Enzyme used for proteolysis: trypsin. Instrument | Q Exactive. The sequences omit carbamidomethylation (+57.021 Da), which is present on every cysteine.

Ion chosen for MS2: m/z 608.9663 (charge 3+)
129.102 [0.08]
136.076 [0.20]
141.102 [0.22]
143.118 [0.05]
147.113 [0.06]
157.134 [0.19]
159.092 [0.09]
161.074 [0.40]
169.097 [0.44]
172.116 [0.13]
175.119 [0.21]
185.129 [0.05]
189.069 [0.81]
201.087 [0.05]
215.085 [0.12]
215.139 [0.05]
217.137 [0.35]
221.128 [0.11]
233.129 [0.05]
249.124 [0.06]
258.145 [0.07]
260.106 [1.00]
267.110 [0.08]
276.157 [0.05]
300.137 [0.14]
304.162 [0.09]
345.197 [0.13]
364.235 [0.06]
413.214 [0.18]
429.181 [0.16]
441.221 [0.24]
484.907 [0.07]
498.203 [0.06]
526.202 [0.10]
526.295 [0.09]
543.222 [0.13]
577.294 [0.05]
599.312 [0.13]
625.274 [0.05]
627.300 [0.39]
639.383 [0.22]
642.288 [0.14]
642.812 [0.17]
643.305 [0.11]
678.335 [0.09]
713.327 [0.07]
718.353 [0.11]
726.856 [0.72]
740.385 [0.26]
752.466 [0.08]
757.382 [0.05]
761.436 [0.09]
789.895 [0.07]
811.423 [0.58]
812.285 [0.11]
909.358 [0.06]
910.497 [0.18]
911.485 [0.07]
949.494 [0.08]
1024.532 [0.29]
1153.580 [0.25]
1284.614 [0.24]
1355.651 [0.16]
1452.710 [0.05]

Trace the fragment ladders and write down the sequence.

For precursor m/z 608.9663 and charge 3+: neutral mass 1823.877 Da.

Here is the y series, read from the C-terminus and starting from water plus a proton (19.018):
y1 175.119: +156.101 = R
y2 304.162: +129.043 = E
y3 441.221: +137.059 = H
y4 627.300: +186.079 = W
y5 740.385: +113.085 = L/I
y6 811.423: +71.038 = A
y7 910.497: +99.074 = V
y8 1024.532: +114.035 = N
y9 1153.580: +129.048 = E
y10 1284.614: +131.034 = M
y11 1355.651: +71.037 = A
y12 1452.710: +97.059 = P
Beyond the last y ion, up to the whole peptide (MH+): 372.17 = maybe W + W

Beginning at a proton (1.007), read the b ions from the N-terminus:
b2 189.069: +188.062 = a gap that may be G + M, or S + T (this step gives no order)
b3 260.106: +71.037 = A

The complement of y 1452.710 lies 113.08 from b 260.106: L/I

So far the sequence reads <gap 188.062>ALPAMENVALWHER, with masses in place of the unread parts. L = Leu or Ile.

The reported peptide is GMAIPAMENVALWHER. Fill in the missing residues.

188.062 = GM (calculated 188.062)
The whole peptide comes to 1823.881 Da, against 1823.877 measured.

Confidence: very strong
What each peak is:
- 141.102: int. PA-CO
- 157.134: int. AI-CO
- 159.092: imm(W)
- 161.074: a2
- 169.097: int. PA
- 175.119: y1
- 185.129: int. AI
- 189.069: b2
- 260.106: b3
- 267.110: int. HE
- 300.137: int. PAM
- 304.162: y2
- 429.181: int. PAME
- 441.221: y3
- 543.222: int. PAMEN
- 577.294: y9 2+
- 627.300: y4
- 642.288: int. PAMENV
- 642.812: y10 2+
- 678.335: y11 2+
- 726.856: y12 2+
- 740.385: y5
- 811.423: y6
- 910.497: y7
- 1024.532: y8
- 1153.580: y9
- 1284.614: y10
- 1355.651: y11
- 1452.710: y12